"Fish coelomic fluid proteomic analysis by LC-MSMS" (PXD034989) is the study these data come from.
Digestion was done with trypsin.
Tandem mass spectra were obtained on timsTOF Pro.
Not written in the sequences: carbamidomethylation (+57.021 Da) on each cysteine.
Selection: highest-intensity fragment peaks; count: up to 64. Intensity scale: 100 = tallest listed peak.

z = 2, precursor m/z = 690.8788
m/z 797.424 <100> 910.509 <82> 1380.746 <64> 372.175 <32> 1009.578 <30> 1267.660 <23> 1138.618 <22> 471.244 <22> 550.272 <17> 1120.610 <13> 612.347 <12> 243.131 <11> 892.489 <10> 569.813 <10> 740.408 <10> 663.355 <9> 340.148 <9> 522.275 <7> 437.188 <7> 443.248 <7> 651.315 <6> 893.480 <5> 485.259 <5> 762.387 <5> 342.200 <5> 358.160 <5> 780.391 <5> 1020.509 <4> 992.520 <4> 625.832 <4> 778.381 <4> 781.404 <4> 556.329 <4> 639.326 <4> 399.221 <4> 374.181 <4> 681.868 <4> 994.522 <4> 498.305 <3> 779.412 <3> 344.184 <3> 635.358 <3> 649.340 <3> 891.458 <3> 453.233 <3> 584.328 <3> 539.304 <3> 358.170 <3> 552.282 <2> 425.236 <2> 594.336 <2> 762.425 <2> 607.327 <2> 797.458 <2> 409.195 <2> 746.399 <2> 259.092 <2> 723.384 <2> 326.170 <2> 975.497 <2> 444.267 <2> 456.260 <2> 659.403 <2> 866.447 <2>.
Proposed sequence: LEEVIGQNHITK
How sure: 0.99
Elemental formula: C60H101N17O20
Calculated monoisotopic mass: 1379.7409 Da
Mass error: +1.6 ppm
Share of listed intensity explained: 82%
Bonds covered: 9 of 11
Observed mass: 1379.743 Da
Order not shown by the fragments: I10-K12
Ions assigned:
mz,ion
797.424,y7
910.509,y8
1380.746,parent
372.175,b3
1009.578,y9
1267.660,y11
1138.618,y10
471.244,b4
1120.610,y10-H2O
612.347,y5
243.131,b2
892.489,y8-H2O
569.813,y10++
740.408,y6
340.148,internal EEV-H2O
437.188,internal GQNH
443.248,a4
893.480,y8-NH3
342.200,internal EVI
358.160,internal EEV
780.391,y7-NH3
1020.509,b9
992.520,a9
556.329,a5
399.221,internal EVIG
681.868,parent-H2O++
498.305,y4
779.412,y7-H2O
344.184,a3
453.233,b4-H2O
584.328,b5
594.336,y5-H2O
259.092,internal EE
723.384,y6-NH3